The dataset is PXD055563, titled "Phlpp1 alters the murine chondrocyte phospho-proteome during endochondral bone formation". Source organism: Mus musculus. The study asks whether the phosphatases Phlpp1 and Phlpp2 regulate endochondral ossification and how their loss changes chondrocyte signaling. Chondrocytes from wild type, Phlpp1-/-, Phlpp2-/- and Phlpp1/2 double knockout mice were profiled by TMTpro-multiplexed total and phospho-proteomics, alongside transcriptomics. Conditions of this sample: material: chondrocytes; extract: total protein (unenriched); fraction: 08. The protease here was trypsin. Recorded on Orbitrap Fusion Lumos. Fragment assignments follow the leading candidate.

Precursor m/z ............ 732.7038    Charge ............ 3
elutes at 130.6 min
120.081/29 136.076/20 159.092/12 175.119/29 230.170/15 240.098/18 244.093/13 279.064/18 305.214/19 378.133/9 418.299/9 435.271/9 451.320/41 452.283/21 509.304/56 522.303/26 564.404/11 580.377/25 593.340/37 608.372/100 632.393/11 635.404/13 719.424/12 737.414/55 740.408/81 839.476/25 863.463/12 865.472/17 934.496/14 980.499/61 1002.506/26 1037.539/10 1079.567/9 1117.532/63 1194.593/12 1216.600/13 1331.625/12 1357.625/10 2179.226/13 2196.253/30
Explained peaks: 175.119 y1 +R, 435.271 y3 +FI, 522.303 y4 +S, 593.340 y5 +A, 740.408 y6 +F, 839.476 y7 +V, 1002.506 y8 +M[Dioxidation], 1117.532 y9 +D, 1216.600 y10 +V, 1331.625 y11 +D, 452.283 b1 +[TMTpro]-F, 509.304 b2 +G, 608.372 b3 +V, 737.414 b4 +E, 865.472 b5 +Q, 980.499 b6 +D, 1079.567 b7 +V, 1194.593 b8 +D, 1357.625 b9 +M[Dioxidation], 580.377 a3, 244.093 internal-QD, 279.064 internal-DM[Dioxidation], 378.133 internal-VDM[Dioxidation], 120.081 immonium F, 305.214 cleaved tag
Hits:
* [TMTpro]-FGVEQDVDM[Dioxidation]VFASFIR (confidence 90%)
Mods: a TMTpro tag on the N-terminus and dioxidation on M9
Intensity explained: 76%
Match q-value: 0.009
Residues whose order the peaks leave open: F14-I15